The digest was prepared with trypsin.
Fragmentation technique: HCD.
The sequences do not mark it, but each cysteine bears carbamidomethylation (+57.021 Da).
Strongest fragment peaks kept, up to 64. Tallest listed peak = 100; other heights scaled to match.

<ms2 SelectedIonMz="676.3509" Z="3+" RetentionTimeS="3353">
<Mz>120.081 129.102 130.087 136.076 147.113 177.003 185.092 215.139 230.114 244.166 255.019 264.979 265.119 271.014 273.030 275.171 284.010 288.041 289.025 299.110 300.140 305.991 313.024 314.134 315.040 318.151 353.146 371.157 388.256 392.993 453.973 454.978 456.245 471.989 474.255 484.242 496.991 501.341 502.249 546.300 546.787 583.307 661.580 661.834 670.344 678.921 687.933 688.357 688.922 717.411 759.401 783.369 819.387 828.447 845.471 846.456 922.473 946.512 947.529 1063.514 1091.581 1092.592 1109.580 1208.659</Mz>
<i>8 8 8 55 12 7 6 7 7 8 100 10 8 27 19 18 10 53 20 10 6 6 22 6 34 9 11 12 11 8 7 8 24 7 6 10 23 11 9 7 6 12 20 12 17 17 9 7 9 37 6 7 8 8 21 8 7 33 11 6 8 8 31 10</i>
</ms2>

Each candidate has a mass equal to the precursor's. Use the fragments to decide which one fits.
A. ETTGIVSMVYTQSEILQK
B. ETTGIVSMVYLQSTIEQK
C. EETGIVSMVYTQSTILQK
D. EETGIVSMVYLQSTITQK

Chosen: A (ETTGIVSMVYTQSEILQK). Totals of matched b and y ions: 13 for A, 9 for B, 4 for C and 2 for D.

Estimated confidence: 0.99
Fragment assignments:
129.102	y1-18
130.087	y1-17
136.076	immonium Y
147.113	y1
275.171	y2
314.134	b3-18
318.151	internal VSM
371.157	b4-18
388.256	y3
474.255	a5
484.242	b5-18
501.341	y4
502.249	b5
546.300	y9-18^2+
546.787	y9-17^2+
583.307	b6-18
661.834	y11-17^2+
670.344	y11^2+
688.357	b7
717.411	y6
819.387	b8
828.447	y7-17
845.471	y7
946.512	y8
1063.514	b10-18
1091.581	y9-18
1092.592	y9-18 isotope
1109.580	y9
1208.659	y10